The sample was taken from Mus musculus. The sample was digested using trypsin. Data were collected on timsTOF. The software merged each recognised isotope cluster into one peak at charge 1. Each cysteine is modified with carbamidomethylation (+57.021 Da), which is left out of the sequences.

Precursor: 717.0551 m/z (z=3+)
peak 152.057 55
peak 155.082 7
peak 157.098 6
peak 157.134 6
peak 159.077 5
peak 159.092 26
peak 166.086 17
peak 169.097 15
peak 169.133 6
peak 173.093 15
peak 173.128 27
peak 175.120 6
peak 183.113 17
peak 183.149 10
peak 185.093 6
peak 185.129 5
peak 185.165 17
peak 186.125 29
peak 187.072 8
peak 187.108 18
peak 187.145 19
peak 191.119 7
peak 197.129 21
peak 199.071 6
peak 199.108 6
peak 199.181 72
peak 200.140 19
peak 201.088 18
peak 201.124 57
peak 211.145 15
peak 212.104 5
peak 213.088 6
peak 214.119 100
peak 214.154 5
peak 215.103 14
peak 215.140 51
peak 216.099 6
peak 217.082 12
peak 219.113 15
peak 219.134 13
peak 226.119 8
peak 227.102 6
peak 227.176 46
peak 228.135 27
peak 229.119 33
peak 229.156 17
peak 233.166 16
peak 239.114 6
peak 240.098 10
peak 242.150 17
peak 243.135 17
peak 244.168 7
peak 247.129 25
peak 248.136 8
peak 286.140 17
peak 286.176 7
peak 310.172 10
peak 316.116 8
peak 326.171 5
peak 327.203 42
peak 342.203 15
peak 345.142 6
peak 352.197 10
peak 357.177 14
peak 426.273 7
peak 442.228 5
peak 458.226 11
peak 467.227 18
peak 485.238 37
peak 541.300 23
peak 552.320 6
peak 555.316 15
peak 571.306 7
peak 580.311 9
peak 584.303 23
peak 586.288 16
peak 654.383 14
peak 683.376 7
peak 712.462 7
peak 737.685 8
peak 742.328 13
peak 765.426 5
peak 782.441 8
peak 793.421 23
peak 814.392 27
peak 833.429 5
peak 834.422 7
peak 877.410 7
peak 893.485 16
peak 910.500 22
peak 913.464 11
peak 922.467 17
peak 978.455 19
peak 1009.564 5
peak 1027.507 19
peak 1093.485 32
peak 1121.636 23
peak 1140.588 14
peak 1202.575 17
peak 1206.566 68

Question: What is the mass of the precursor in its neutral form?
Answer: 2148.143 Da = 3 × (m/z − 1.00728).

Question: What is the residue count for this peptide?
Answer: A total of 19 residues.

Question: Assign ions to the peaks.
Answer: 485.24 -> y4; 586.29 -> y5 +T; 814.39 -> y7 +DL; 913.46 -> y8 +V; 1027.51 -> y9 +N; 1140.59 -> y10 +I; 214.12 -> b2 +VN; 327.20 -> b3 +I; 426.27 -> b4 +V; 541.30 -> b5 +D; 654.38 -> b6 +L; 782.44 -> b7 +Q; 910.50 -> b8 +Q; 1009.56 -> b9 +V; 217.08 -> y2-H2O; 467.23 -> y4-H2O; 310.17 -> b3-NH3; 186.13 -> a2; 352.20 -> internal LTH; 357.18 -> internal DLQ; 442.23 -> internal NIVD

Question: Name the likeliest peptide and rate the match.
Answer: VNIVDLQQVINVDLTHIES
Confidence: secure, 99%